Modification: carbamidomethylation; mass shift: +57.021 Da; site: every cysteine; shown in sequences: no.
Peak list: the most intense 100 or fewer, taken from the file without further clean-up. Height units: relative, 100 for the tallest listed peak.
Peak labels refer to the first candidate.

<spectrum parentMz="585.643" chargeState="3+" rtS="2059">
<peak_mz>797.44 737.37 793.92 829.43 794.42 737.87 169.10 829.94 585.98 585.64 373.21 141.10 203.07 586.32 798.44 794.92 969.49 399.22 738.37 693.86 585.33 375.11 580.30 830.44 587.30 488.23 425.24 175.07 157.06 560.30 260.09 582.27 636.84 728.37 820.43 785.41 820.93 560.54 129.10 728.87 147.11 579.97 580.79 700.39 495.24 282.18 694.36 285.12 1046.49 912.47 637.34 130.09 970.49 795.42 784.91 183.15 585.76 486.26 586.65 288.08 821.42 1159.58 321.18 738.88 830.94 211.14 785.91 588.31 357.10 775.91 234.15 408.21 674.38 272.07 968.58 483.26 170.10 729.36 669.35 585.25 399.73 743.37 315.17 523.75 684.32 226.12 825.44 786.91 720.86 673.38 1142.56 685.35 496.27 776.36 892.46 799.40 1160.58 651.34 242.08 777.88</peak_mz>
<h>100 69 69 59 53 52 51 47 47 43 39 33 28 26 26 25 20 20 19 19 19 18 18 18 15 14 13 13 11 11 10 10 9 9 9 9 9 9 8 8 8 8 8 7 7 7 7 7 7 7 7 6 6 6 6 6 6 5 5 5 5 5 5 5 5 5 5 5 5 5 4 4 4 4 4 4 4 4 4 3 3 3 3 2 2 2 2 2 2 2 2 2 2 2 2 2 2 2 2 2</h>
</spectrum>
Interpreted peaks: y1 147.11; y2 234.15; y3 321.18; y4 408.21; y5 495.24; y6 582.27; y8 776.36; y10 1046.49; y10^2 523.75; y11 1159.58; y11^2 580.30; y12^2 636.84; y13^2 693.86; y14^2 737.37; y15^2 793.92; y16^2 829.43; b2 169.10; b3 282.18; b5 483.26; y1-H2O 129.10; y1-NH3 130.09; y11-NH3 1142.56; y14-H2O^2 728.37; y15-H2O^2 784.91; y16-H2O^2 820.43; a2 141.10; parent-NH3^3 579.97; parent^3 585.64; internal SS-H2O 157.06; internal SS 175.07; internal ISN 315.17; b2+i 170.10; y11^2+i 580.79; parent^3+i 585.98; y12^2+i 637.34; y13^2+i 694.36; y14-H2O^2+i 728.87; y14-H2O^2+2i 729.36; y14^2+i 737.87; y14^2+2i 738.37; y14^2+3i 738.88; y15-H2O^2+i 785.41; y15-H2O^2+2i 785.91; y15^2+i 794.42; y15^2+2i 794.92; y15^2+3i 795.42; y16-H2O^2+i 820.93; y16-H2O^2+2i 821.42; y16^2+i 829.94; y16^2+2i 830.44; y16^2+3i 830.94; y11+i 1160.58
Leading candidate: PAISNILNRGHSSSSSK
Probability correct: 99%
Mods: none
Molecular formula: C72H123N25O26
Calculated monoisotopic mass: 1753.9071 Da
Explained intensity: 64%
Source protein: Zinc finger protein 280C (ZNF280C, Q8ND82)
Taxon: Homo sapiens
Order not fixed by the main ion series: N8-R9, G10-H11

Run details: The sample was prepared from Homo sapiens. Sample conditions: strain: U2OS; treatment: hydroxyurea; time: 2 h; extract: His10-SUMO-2 conjugate purification (denaturing). enzyme=trypsin. Fragmentation type: HCD.